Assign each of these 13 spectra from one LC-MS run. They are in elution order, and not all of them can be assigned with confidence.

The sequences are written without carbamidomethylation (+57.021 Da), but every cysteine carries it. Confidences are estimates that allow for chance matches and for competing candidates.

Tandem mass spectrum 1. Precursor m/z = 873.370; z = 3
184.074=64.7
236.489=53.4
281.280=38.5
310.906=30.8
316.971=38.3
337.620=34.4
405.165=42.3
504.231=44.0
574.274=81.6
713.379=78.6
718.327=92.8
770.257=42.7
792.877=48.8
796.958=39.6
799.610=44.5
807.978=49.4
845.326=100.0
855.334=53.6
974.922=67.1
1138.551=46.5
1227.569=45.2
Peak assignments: no ion series assigned
Suggested sequence: no confident match

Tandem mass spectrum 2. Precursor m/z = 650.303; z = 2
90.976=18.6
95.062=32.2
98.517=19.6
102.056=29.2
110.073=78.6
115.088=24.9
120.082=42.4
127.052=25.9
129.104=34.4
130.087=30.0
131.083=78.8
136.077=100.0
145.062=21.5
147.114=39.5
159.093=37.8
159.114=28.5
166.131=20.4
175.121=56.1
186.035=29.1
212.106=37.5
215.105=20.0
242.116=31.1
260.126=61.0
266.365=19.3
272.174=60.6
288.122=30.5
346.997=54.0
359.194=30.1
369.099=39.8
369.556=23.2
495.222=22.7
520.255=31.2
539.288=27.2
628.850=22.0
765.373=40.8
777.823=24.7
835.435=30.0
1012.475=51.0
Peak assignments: no ion series assigned
Suggested sequence: no confident match

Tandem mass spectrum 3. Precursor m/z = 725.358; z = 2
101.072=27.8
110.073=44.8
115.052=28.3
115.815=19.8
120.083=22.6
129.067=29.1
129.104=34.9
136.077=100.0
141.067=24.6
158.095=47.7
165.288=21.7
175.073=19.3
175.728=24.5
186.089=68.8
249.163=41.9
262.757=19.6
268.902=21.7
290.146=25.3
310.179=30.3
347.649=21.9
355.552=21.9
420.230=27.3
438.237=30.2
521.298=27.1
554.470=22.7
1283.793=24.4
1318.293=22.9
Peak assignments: y2 +YK at 310.179, y3 +Q at 438.237, b2 +NA at 186.089, y1-18 at 129.104, a2 at 158.095, imm Q at 101.072, imm Y at 136.077
Suggested sequence: NAGNEQDLGIQYK
Probability: 0.55

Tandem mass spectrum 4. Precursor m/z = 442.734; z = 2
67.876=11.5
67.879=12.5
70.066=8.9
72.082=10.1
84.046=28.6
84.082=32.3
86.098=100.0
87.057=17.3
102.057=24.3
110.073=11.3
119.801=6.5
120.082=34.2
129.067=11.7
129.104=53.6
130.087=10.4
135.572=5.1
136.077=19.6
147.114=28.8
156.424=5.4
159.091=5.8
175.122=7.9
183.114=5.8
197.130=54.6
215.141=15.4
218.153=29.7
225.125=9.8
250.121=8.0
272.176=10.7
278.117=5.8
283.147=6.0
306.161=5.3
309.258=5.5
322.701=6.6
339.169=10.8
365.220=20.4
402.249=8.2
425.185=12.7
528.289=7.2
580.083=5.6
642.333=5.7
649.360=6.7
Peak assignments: y1 +K at 147.114, y2 +A at 218.153, y3 +F at 365.220, y4 +Y at 528.289, y5 +N at 642.333, y1-18 at 129.104, y1-17 at 130.087, b2-18 at 225.125, b3-18 at 339.169, a1 at 102.057, a2 at 215.141, int(NY-28) at 250.121, int(NY) at 278.117, int(NYF) at 425.185, imm E-18 at 84.046, imm K-17 at 84.082, imm L/I at 86.098, imm N at 87.057, imm F at 120.082, imm Y at 136.077
Suggested sequence: ELNYFAK
Probability: 0.95
Modified residues: none
Backbone bonds with an ion: 5 of 6
Order not shown by the fragments: E1-L2

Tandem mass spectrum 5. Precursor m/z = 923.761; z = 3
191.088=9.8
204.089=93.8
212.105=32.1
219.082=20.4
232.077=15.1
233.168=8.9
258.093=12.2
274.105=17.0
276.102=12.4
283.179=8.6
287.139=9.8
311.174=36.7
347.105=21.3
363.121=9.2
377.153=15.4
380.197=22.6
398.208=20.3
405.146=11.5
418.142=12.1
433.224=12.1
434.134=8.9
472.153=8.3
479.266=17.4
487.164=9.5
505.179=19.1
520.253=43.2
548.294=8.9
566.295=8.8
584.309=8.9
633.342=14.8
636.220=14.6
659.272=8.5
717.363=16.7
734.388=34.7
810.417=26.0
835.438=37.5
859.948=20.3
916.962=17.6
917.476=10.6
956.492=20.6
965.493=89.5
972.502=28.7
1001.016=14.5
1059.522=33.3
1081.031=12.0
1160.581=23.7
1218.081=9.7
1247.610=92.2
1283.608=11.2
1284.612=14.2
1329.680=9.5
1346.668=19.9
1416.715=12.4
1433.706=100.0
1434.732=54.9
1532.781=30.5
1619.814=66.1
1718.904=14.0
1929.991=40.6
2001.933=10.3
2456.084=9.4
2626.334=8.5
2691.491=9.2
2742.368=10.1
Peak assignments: no ion series assigned
Suggested sequence: unassigned

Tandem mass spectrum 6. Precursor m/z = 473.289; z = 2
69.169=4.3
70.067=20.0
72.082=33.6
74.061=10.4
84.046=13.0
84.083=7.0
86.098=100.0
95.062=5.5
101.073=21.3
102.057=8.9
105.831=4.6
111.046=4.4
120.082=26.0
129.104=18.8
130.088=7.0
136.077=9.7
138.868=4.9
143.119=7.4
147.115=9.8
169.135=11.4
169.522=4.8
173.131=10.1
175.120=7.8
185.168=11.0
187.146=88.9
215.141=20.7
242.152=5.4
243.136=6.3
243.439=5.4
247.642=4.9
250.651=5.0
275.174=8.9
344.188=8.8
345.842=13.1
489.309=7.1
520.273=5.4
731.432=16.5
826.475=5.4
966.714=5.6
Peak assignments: y1 +K at 147.115, y2 +Q at 275.174, y4 +TL at 489.309, y6 +LE at 731.432, b2 +TL at 215.141, y1-18 at 129.104, y1-17 at 130.088, a1 at 74.061, a2 at 187.146, int(LQ) at 242.152, int(LE) at 243.136, imm E-18 at 84.046, imm K-17 at 84.083, imm L/I at 86.098, imm Q at 101.073, imm E at 102.057
Suggested sequence: TLLETLQK
Probability: 0.70

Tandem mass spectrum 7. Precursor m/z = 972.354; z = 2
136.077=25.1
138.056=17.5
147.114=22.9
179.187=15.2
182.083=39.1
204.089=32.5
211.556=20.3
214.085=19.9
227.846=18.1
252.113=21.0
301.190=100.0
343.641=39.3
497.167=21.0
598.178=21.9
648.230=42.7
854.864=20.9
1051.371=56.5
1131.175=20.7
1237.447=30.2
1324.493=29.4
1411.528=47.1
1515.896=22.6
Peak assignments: no ion series assigned
Suggested sequence: not identified

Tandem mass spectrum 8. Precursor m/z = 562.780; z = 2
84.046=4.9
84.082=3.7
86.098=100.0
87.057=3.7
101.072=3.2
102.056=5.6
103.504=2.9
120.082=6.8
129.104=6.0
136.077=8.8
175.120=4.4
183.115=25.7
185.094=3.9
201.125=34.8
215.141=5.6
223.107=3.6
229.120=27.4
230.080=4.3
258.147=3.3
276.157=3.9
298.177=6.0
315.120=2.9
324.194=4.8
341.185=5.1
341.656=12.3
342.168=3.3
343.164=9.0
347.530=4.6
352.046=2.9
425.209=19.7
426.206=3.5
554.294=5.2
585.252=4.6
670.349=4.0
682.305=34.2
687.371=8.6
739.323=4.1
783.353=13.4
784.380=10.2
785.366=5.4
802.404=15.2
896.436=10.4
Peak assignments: y1 +R at 175.120, y4 +CYS at 585.252, y5 +P at 682.305, y5^2+ at 341.656, y6 +T at 783.353, y7 +L at 896.436, b2 +DL at 229.120, b3-18 at 324.194, a2 at 201.125, int(LT) at 215.141, imm L/I at 86.098, imm Y at 136.077
Suggested sequence: DLLTPCYSR
Probability: 0.99
Modified residues: only the fixed ones
Backbone bonds with an ion: 5 of 8
Order not shown by the fragments: D1-L2, C6-S8

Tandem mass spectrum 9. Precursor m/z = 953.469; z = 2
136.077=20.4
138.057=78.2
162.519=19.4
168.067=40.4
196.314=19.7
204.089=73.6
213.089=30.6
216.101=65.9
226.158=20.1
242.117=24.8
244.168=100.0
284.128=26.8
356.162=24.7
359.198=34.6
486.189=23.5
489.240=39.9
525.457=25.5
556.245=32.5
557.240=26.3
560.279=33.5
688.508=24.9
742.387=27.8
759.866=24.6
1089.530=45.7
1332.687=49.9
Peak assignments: y2 +PK at 244.168, y3 +D at 359.198, y12 at 1332.687, b2 +NT at 216.101, b4-18 at 356.162, b5-17 at 486.189, b6-18 at 556.245, imm Y at 136.077
Suggested sequence: NTGTEAPDYLATVDVDPK
Probability: 0.60

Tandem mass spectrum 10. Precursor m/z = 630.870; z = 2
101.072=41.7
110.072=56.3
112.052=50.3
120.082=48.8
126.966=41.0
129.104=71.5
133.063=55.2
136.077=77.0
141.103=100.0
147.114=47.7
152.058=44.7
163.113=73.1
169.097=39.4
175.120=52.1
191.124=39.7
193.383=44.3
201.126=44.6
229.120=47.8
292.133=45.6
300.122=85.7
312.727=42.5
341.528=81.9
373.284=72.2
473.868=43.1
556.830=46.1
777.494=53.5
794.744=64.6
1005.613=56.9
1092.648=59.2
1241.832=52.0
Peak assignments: y1 +K at 147.114, y3 +IL at 373.284, y6 +YQI at 777.494, y8 +DL at 1005.613, y9 +S at 1092.648, b2 +AP at 169.097, y1-18 at 129.104, a2 at 141.103, int(PSD) at 300.122, imm Q at 101.072, imm Y at 136.077
Suggested sequence: APSDLYQIILK
Probability: 0.90
Modified residues: none
Backbone bonds with an ion: 5 of 10
Order not shown by the fragments: A1-P2, D4-L5, Y6-I8

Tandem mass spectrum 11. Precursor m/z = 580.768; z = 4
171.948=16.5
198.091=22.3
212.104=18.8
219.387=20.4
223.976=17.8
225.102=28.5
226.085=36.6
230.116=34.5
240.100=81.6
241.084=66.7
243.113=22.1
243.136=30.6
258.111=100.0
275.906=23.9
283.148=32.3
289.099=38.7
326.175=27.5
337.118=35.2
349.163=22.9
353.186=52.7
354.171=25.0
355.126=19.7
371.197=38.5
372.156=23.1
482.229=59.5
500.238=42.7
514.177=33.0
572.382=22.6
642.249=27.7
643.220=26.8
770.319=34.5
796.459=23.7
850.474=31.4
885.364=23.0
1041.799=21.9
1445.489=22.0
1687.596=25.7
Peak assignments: no ion series assigned
Suggested sequence: not identified

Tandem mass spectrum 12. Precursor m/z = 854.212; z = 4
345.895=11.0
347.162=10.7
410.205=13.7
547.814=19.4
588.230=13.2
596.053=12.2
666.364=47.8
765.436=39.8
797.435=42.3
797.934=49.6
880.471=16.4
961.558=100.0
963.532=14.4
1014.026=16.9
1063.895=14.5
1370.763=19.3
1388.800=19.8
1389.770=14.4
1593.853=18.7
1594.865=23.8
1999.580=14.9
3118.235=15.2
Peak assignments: y6 at 666.364, y7 +V at 765.436, y9 +PV at 961.558, b9^2+ at 547.814, b14 at 1593.853, b14^2+ at 797.435, y14-18 at 1370.763, b16-18^2+ at 880.471, b14^2+ iso1 at 797.934, b14 iso1 at 1594.865
Suggested sequence: KRPIHLSFDVDGLDPSFTPATGTPVVGGLTYR
Probability: 0.60

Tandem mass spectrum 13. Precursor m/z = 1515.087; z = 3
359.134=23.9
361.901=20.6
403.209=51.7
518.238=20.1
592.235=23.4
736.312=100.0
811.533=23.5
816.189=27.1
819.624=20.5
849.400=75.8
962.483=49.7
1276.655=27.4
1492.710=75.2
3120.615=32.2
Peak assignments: y3 +NNR at 403.209, y4 +D at 518.238, y6 +SM at 736.312, y7 +L at 849.400, y8 +I at 962.483, y11 +TNV at 1276.655, y13 +SE at 1492.710
Suggested sequence: LDNLQQEIDFLTALYQAELSQM(ox)QTQISETNVILSMDNNR
Probability: 0.60

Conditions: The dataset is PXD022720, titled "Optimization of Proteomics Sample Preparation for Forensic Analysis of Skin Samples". The sample was taken from Homo sapiens. The study optimizes protein extraction and tryptic digestion of pooled human epidermal skin for forensic proteomics. Conditions compare surfactants (RapiGest vs ProteaseMAX, at two concentrations), digestion time (3 vs 16 hours) and digestion temperature (37 vs 50 °C). Pooled skin (3 mg) lysed in RapiGest or ProteaseMAX in ammonium bicarbonate by sonication and heating; DTT reduction, iodoacetamide alkylation, trypsin digestion 3 or 16 h at 37 or 50 °C; analysed on a Q Exactive. Sample conditions: material: epidermal skin (pooled from donors); extract: ProteaseMAX surfactant; time: 16 h trypsin digestion; digestion temperature: 37 °C. The peptides result from digestion with trypsin. Measurements were performed with Q Exactive as the instrument.